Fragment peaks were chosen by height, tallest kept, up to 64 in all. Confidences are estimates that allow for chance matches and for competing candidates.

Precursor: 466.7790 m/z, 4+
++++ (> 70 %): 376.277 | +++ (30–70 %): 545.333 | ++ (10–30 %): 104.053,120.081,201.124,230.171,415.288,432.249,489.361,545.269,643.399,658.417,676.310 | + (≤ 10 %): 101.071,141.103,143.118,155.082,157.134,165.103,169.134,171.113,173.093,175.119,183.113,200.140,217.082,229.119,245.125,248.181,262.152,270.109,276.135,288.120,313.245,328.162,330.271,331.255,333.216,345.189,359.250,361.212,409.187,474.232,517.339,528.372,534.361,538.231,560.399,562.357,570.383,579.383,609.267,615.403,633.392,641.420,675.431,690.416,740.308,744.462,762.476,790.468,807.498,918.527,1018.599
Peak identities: 376.277 [y1 +K(+229.16)] | 489.361 [y2 +L] | 560.399 [y3 +A] | 675.431 [y4 +D] | 229.119 [b2 +DL] | 643.399 [b4 +GK(+229.16)] | 790.468 [b5 +F] | 918.527 [b6 +Q] | 359.250 [y1-NH3] | 201.124 [a2] | 615.403 [a4] | 762.476 [a5] | 270.109 [int ATD-H2O] | 288.120 [int ATD] | 528.372 [int LGK(+229.16)] | 562.357 [int GK(+229.16)F] | 633.392 [int K(+229.16)FQ] | 690.416 [int GK(+229.16)FQ] | 101.071 [imm Q] | 120.081 [imm F] | 230.171 [tag ion]
Leading candidate: DLGK(+229.16)FQVATDALK(+229.16)
Assignment confidence: very strong, 99%
Elemental formula: C79[13C]8H144N18[15N]2O24 | Calculated monoisotopic mass: 1863.0871 Da | Bonds covered: 8 of 12 | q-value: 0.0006 | Measured neutral mass: 1863.087 Da

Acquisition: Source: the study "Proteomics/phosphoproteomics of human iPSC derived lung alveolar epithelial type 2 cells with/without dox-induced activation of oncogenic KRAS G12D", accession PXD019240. The sample was obtained from Homo sapiens. Experimental condition: strain: iPSC line with NKX2-1 GFP and SFTPC tdTomato reporters; material: iPSC-derived alveolar epithelial type 2 cells; genotype: doxycycline-inducible KRAS G12D in AAVS1; extract: whole proteome; tmt mix: doxycycline vs vehicle. Proteins were digested with trypsin. Acquired on Q Exactive HF-X. Multiply charged fragments may be listed at their singly charged m/z, since the data were charge-deconvoluted.